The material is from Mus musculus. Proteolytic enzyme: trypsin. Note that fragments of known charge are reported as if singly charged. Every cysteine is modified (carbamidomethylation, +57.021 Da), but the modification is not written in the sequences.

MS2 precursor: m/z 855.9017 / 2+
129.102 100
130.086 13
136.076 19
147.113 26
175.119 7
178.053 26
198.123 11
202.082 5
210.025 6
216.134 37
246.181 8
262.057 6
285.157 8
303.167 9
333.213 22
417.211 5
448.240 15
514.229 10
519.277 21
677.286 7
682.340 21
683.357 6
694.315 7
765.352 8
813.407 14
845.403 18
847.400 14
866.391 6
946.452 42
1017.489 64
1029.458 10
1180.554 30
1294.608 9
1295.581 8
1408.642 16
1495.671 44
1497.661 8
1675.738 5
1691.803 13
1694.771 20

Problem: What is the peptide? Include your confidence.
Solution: SKSNNYATYYADSVK (0.99)

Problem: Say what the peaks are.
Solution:
- y1-H2O, 129.102
- y9, 1017.489
- y13, 1495.671
- y8, 946.452
- b2, 216.134
- y10, 1180.554
- y1, 147.113
- y3, 333.213
- y5, 519.277
- y6, 682.340
- immonium Y, 136.076
- y7, 845.403
- y12, 1408.642
- y4, 448.240
- y1-NH3, 130.086
- b2-H2O, 198.123
- b9, 1029.458
- b5-NH3, 514.229
- b3, 303.167
- b7, 765.352
- y2, 246.181
- b3-H2O, 285.157
- b6, 694.315
- b6-NH3, 677.286
- b4, 417.211
- internal SN, 202.082

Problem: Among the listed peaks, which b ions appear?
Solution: b2, b3, b4, b6, b7 and b9.

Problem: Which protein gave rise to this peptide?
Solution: Anti-lipoteichoic acid heavy chain variable region (Q2VT26), residues 53 to 67; the same sequence is also encoded elsewhere (other genes: 7).

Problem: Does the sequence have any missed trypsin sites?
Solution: 1 in total, after K2.